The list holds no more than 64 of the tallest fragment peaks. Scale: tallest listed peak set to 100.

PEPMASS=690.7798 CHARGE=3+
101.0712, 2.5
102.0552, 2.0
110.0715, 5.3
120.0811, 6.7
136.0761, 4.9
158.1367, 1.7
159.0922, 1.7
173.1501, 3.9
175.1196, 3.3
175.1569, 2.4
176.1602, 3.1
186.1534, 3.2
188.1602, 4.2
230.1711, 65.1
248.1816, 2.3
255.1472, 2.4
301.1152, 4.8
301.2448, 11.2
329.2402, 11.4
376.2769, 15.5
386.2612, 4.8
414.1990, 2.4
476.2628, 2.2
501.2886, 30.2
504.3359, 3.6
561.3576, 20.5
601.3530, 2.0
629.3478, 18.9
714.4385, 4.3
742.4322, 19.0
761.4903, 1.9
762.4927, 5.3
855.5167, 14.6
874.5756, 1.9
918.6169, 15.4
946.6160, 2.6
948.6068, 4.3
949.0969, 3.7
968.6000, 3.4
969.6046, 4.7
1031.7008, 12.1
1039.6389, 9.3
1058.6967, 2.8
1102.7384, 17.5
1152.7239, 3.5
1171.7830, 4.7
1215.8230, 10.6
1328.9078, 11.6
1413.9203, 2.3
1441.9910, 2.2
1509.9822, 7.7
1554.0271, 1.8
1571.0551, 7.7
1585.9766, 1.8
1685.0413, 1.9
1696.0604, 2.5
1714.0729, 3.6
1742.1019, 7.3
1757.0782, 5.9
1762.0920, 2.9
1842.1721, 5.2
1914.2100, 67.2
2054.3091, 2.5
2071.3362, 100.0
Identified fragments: y1 +K(+229.16) (376.2769) | y2 +Q (504.3359) | y3 +G (561.3576) | y4 +K(+229.16) (918.6169) | y5 +I (1031.7008) | y6 +A (1102.7384) | y7 +L (1215.8230) | y8 +L (1328.9078) | y9 +I (1441.9910) | y12 +GDQ (1742.1019) | b1 +(+229.16)-V (329.2402) | b2 +G (386.2612) | b3 +D (501.2886) | b4 +Q (629.3478) | b5 +I (742.4322) | b6 +L (855.5167) | b7 +L (968.6000) | b8 +A (1039.6389) | b9 +I (1152.7239) | b10 +K(+229.16) (1509.9822) | a1 (301.2448) | a4 (601.3530) | a5 (714.4385) | GDQ internal (301.1152) | GDQI internal (414.1990) | imm(Q) (101.0712) | cleaved tag (230.1711)
Proposed sequence: (+229.16)-VGDQILLAIK(+229.16)GQK(+229.16)
Probability: 99%
Alternatives: none
Modifications: a TMT 6/10/11-plex tag on the N-terminus, a TMT 6/10/11-plex tag on K10 and a TMT 6/10/11-plex tag on K13; Precursor error: -0.3 ppm; Intensity explained: 54%; Bond coverage: 12 of 12; Measured neutral mass: 2069.318 Da; Order not shown by the fragments: none

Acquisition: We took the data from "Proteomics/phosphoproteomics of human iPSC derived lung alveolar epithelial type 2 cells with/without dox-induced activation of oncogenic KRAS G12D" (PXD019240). Source organism: Homo sapiens. Sample conditions: strain: iPSC line with NKX2-1 GFP and SFTPC tdTomato reporters; material: iPSC-derived alveolar epithelial type 2 cells; genotype: doxycycline-inducible KRAS G12D in AAVS1; extract: whole proteome; tmt mix: doxycycline vs vehicle. Digest: trypsin. The spectra were recorded on Q Exactive HF-X. The peak lists were processed by MaxQuant, which moves fragments of known charge to their 1+ m/z.